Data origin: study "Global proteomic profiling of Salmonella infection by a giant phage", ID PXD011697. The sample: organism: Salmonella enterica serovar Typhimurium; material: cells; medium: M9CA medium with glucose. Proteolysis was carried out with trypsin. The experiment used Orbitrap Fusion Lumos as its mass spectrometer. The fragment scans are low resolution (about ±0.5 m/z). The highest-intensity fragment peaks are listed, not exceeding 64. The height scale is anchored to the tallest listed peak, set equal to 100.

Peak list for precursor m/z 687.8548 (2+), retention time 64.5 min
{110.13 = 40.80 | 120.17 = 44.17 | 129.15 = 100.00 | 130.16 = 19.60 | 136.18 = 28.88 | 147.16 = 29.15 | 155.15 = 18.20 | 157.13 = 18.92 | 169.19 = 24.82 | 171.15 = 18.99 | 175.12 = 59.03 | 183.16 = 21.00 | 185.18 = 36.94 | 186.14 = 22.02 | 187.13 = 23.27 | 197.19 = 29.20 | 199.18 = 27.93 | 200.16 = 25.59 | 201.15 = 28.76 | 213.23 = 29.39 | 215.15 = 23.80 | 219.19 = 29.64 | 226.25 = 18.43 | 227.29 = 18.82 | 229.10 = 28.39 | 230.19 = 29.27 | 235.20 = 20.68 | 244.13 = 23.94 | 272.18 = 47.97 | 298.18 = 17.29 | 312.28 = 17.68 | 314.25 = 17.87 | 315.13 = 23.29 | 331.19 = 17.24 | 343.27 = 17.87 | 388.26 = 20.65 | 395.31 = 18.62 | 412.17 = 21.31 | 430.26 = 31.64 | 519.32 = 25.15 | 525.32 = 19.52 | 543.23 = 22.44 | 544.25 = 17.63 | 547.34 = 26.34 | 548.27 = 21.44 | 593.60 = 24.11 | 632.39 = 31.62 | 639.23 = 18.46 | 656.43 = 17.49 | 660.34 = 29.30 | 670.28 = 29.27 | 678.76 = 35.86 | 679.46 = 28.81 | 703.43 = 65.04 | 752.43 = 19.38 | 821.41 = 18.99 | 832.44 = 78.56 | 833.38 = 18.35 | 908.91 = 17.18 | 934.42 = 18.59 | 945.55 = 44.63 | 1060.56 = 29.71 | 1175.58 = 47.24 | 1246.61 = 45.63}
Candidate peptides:
- KADDIEALMAAAR	0.99
Modified residues: none
Calculated mass: 1373.6973 Da
Observed mass: 1373.695 Da
Residues the ladder does not order: none
Ion assignments:
| m/z | ion |
|---|---|
| 157.13 | y1-18 |
| 175.12 | y1 |
| 183.16 | b2-17 |
| 200.16 | b2 |
| 229.10 | y2-17 |
| 298.18 | b3-17 |
| 315.13 | b3 |
| 388.26 | y4 |
| 412.17 | b4-18 |
| 430.26 | b4 |
| 519.32 | y5 |
| 525.32 | b5-18 |
| 543.23 | b5 |
| 632.39 | y6 |
| 678.76 | prec-18^2+ |
| 703.43 | y7 |
| 832.44 | y8 |
| 833.38 | y8 isotope |
| 945.55 | y9 |
| 1060.56 | y10 |
| 1175.58 | y11 |
| 1246.61 | y12 |